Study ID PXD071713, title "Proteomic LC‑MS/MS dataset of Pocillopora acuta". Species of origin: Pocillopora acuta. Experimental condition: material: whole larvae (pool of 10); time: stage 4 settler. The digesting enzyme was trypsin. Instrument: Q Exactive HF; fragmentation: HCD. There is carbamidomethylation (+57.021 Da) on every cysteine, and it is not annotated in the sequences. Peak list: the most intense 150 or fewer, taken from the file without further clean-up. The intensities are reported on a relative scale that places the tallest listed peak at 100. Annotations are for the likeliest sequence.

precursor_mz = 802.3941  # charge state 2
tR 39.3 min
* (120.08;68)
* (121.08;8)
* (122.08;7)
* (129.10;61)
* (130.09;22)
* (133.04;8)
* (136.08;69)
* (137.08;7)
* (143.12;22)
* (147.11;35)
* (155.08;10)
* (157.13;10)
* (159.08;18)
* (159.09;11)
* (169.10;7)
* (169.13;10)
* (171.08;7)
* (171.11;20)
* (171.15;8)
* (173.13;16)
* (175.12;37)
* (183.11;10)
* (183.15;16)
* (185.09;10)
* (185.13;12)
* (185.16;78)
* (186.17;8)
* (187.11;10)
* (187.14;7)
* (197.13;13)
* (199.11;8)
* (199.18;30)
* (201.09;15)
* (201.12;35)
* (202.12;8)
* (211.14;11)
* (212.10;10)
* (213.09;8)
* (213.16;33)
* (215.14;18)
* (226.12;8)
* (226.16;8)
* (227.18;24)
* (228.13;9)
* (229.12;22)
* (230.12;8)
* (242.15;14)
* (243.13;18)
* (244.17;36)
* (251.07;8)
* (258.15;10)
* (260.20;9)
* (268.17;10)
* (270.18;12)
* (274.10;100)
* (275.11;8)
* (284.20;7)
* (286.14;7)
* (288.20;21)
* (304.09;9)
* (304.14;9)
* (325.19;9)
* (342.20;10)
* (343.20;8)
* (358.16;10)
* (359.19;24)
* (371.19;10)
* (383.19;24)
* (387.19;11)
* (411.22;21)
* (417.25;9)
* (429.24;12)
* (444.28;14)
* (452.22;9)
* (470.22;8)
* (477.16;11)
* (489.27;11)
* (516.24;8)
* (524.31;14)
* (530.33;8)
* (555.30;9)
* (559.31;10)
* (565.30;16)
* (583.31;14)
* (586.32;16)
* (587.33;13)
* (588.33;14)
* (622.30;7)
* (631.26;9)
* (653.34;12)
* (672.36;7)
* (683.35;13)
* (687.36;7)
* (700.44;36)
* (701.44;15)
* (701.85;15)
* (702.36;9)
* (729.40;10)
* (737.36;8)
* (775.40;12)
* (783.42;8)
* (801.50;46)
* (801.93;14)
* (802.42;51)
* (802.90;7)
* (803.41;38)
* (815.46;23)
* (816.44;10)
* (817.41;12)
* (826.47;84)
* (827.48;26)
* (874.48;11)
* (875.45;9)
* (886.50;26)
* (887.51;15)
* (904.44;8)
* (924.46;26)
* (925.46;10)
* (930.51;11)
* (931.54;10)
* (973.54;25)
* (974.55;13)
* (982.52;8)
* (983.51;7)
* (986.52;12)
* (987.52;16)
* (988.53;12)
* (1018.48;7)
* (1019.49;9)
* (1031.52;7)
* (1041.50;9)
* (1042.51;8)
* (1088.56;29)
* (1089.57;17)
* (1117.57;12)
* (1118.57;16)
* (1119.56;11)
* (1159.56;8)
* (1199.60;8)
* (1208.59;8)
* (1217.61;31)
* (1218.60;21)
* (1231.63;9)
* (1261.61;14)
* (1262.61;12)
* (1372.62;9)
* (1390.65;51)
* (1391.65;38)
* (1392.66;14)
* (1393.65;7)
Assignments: 147.11 y1 +K, 244.17 y2 +P, 444.28 y4 +SL, 559.31 y5 +D, 826.47 y8 +PGL, 973.54 y9 +F, 1088.56 y10 +D, 1217.61 y11 +E, 159.08 b2 +TG, 274.10 b3 +D, 387.19 b4 +I, 516.24 b5 +E, 631.26 b6 +D, 129.10 y1-H2O, 130.09 y1-NH3, 226.16 y2-H2O, 1199.60 y11-H2O, 359.19 a4, 268.17 PGL internal, 286.14 GDI internal, 358.16 DIE internal, 383.19 PGLD internal, 470.22 PGLDS internal, 583.31 PGLDSL internal, 120.08 Imm-F, 121.08 Imm-F M+1, 275.11 b3 M+1, 827.48 y8 M+1, 974.55 y9 M+1, 1089.57 y10 M+1
Proposed sequence: TGDIEDFPGLDSLPK
Chance of being right: 0.99
Elemental formula: C71H110N16O26; Monoisotopic mass: 1602.7777 Da; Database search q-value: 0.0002